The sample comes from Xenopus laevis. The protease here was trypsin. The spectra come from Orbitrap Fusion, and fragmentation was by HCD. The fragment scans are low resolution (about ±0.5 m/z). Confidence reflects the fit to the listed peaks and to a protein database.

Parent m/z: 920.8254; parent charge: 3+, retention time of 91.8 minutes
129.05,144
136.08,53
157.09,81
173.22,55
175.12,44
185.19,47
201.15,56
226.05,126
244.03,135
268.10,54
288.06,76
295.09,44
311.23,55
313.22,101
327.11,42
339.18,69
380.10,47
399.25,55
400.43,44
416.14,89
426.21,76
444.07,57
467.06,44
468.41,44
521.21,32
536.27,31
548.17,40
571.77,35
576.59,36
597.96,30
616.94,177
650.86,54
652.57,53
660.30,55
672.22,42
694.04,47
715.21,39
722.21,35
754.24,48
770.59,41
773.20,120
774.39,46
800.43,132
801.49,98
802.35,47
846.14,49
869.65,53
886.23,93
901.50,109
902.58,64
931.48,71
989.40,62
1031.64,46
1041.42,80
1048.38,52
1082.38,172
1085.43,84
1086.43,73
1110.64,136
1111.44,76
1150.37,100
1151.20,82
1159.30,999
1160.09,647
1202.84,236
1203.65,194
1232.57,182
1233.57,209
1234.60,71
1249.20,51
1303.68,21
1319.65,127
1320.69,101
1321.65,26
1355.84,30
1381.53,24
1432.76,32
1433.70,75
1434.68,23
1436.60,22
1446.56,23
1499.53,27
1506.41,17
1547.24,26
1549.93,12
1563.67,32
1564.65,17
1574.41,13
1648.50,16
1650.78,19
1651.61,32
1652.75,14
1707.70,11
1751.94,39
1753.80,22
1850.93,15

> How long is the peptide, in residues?
Peptide length = 28 residues.

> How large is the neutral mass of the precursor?
(m/z − 1.00728) × 3 = 2759.454 Da.

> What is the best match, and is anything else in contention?
#1 GVSLSPGPGASVTSMLSPSFTPTSVIRK | firm

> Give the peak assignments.
a2 or y1-H2O (129.05), b2 (157.09), b3-H2O (226.05), b3 (244.03), b4-H2O (339.18), y3-NH3 (399.25), y3 or a5 (416.14), b5-H2O (426.21), b5 (444.07), y11^2+ (616.94), y12^2+ (660.30), y7 (800.43), y8 (901.50), y8 13C (902.58), y21^2+ (1082.38), y22^2+ or b13 (1110.64), y23-H2O^2+ or y23-NH3^2+ (1150.37), y23^2+ (1159.30), y24^2+ (1202.84), y11 (1232.57), y12 (1319.65), y12 13C (1320.69), y13 (1432.76), y14 (1563.67), y14 13C (1564.65), y15 (1650.78), y16 (1751.94), y17 (1850.93)

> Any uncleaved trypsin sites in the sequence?
The sequence shows 1: after R27.

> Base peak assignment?
m/z 1159.30 is labelled y23^2+, which refers to the last 23 residues (PGPGASVTSMLSPSFTPTSVIRK), charge 2+.

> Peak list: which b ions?
b2, b3 and b5.

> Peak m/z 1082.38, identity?
You are looking at y21^2+ at m/z 1082.38, which corresponds to the last 21 residues (PGASVTSMLSPSFTPTSVIRK), charge 2+.